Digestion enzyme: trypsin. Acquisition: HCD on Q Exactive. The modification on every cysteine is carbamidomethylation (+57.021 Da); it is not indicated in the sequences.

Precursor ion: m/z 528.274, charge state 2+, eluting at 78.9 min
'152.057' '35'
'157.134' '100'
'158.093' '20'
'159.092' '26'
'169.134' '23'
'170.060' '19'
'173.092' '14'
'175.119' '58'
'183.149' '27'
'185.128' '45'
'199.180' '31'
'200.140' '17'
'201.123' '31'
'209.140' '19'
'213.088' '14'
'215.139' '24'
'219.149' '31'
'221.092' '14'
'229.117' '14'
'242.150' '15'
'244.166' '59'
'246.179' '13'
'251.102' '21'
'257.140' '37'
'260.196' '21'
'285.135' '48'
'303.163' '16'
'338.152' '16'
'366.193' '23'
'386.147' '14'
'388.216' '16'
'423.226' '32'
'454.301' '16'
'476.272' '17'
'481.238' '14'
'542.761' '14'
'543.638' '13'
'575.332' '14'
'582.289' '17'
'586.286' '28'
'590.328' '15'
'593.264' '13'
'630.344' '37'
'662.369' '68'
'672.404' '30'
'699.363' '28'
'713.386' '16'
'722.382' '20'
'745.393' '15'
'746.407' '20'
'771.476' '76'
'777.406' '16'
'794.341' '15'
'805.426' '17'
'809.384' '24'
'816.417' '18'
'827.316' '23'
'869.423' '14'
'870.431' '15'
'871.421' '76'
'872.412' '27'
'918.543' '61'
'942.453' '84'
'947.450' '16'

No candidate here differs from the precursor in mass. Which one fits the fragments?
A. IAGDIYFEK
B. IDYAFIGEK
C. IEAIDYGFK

A, peptide IAGDIYFEK. Matched b and y ions: 7 for A, 2 for B and 1 for C.

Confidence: high
Peak identities:
a2	157.134
y8	942.453
y7	871.421
y4-NH3 2+	285.135
b2	185.128
y3	423.226
y5	699.363
y4	586.286
b3	242.150